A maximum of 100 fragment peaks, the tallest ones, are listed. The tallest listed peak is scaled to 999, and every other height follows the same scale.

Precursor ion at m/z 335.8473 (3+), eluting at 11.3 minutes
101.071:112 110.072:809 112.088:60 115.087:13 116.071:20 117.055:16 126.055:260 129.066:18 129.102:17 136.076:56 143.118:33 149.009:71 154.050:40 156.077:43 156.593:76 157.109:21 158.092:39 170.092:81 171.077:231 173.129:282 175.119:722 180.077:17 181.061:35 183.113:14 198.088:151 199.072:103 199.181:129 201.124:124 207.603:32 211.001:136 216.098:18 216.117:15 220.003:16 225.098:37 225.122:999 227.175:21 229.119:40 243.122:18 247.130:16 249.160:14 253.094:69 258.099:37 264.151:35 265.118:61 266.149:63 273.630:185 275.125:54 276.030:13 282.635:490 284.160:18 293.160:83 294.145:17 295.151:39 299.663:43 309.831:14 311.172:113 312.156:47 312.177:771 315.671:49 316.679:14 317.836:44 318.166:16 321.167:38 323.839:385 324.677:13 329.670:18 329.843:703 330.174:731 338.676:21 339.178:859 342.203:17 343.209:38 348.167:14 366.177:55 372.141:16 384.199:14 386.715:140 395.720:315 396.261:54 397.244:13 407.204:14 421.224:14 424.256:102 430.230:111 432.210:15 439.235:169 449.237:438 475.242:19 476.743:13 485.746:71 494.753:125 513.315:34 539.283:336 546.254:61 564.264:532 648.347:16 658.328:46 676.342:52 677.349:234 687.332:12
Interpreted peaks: y1 +R = 175.119, y2 +H = 312.177, y2²⁺ = 156.593, y3 +H = 449.237, y3²⁺ = 225.122, y4 +D = 564.264, y4²⁺ = 282.635, y5 +L = 677.349, y5²⁺ = 339.178, y6²⁺ +L = 395.720, y6³⁺ = 264.151, y7²⁺ +S = 439.235, y7³⁺ = 293.160, b2 +QS = 216.098, y1-H2O = 157.109, y1-NH3 = 158.092, y2-NH3 = 295.151, y3-NH3 = 432.210, y4-H2O = 546.254, y4-H2O²⁺ = 273.630, y6-H2O²⁺ = 386.715, y7-H2O²⁺ = 430.230, b2-H2O = 198.088, b2-NH3 = 199.072, b3-H2O = 311.172, b3-NH3 = 312.156, b4-H2O = 424.256, b5-H2O = 539.283, b6-H2O = 676.342, b6-H2O²⁺ = 338.676, b7-H2O²⁺ = 407.204, a1 = 101.071, precursor-H2O³⁺ = 329.843, precursor-NH3³⁺ = 330.174, internal SL-CO = 173.129, internal SL-H2O = 183.113, internal LL-CO = 199.181, internal SL = 201.124, internal DH-CO = 225.098, internal LL = 227.175, internal LD = 229.119, internal HH-CO = 247.130, internal DH = 253.094, internal HH = 275.125, internal LLD = 342.203, internal LDH = 366.177, Imm-H = 110.072, Imm-R-NH3 = 112.088
Possible peptides:
* QSLLDHHR, 99%
Mods: none
Theoretical neutral mass: 1004.5152 Da
Backbone bonds with an ion: 7 of 7
Organism: Homo sapiens
Stretches of unproven order: none

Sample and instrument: The sample was obtained from Homo sapiens. Recorded for this sample: strain: U2OS; material: cells; method: Q Exactive HF; fraction: F2. The peptides result from digestion with trypsin. Fragmentation by HCD.